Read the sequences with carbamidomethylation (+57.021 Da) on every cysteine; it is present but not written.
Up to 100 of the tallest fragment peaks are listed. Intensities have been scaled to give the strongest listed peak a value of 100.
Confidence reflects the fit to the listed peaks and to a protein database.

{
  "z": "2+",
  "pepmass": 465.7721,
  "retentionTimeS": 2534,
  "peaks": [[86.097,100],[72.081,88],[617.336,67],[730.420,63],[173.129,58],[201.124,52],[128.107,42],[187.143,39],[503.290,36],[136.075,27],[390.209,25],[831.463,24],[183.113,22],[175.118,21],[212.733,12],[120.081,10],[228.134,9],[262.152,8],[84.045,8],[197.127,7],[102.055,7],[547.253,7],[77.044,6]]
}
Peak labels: 175.118 [y1] | 262.152 [y2] | 390.209 [y3] | 503.290 [y4] | 617.336 [y5] | 730.420 [y6] | 831.463 [y7] | 201.124 [b2] | 183.113 [b2-18] | 173.129 [a2] | 228.134 [int(IN)] | 72.081 [immonium V] | 84.045 [immonium Q-17] | 86.097 [immonium L/I]
Plausible peptides:
#1 VTINLQSR: 0.99
Mods: none | Matched intensity: 79%

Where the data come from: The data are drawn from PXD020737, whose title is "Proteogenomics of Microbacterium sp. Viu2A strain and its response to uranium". The specimen is from Microbacterium sp. Conditions of this sample: strain: Viu2A. Protein cleavage by trypsin. Note that the instrument was Q Exactive HF.